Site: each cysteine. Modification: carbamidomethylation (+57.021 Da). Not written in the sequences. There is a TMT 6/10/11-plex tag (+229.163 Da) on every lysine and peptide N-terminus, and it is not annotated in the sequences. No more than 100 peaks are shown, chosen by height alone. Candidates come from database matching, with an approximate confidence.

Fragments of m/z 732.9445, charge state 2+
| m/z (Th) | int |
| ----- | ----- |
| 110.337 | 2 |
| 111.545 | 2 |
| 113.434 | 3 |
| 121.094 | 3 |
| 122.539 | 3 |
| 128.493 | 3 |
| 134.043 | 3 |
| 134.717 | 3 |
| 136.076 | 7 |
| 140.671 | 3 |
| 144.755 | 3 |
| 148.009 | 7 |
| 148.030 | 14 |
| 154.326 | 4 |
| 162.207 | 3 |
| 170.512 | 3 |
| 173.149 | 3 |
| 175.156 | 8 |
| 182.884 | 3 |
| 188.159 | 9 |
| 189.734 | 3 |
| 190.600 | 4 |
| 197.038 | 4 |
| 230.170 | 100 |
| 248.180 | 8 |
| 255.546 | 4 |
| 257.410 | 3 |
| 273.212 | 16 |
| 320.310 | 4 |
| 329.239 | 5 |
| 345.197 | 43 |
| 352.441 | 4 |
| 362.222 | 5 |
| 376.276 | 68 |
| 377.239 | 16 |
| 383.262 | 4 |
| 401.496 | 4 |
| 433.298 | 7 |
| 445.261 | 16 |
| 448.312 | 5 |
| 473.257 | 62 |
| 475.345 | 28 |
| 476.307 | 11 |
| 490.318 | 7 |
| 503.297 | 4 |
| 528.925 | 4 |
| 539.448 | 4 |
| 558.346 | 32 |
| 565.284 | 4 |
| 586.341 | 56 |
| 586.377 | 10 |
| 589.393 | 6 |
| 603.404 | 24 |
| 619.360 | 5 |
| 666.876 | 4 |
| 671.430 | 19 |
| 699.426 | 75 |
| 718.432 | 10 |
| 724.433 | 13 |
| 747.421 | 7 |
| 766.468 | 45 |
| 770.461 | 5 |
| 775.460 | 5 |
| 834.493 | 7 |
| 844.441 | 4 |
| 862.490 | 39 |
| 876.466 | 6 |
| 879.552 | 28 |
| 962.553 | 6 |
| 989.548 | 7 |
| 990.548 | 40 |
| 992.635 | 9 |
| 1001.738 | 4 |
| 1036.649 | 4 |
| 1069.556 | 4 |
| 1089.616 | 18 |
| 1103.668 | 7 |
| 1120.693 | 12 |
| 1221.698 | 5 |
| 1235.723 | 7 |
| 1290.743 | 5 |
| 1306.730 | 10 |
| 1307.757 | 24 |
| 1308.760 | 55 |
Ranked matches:
1) DQLLYQVK 99%
PTMs: only the fixed ones
Mass error: -0.6 ppm
Bond coverage: 7 of 7
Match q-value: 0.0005
From protein: Golgb1 protein (Golgb1, B2RWW2)
Protein positions: 748-755
Protein's organism: Mus musculus
Observed mass: 1463.874 Da
Peak identities: Imm-Y 136.076, cleaved tag 230.170, b1 345.197, y1 376.276, a2 445.261, b2 473.257, y2 475.345, a3 558.346, b3 586.341, y3-NH3 586.377, y3 603.404, a4 671.430, b4 699.426, parent-NH3(2+) 724.433, y4 766.468, a5 834.493, b5 862.490, y5 879.552, a6 962.553, b6 990.548, y6 992.635, b7 1089.616, y7-NH3 1103.668, y7 1120.693

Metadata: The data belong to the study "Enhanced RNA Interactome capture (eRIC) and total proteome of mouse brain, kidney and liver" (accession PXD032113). Sample: Mus musculus. Experimental condition: strain: C57BL/6J; genotype: wild type. Proteins were digested with trypsin. Acquisition was done on Orbitrap Fusion Lumos.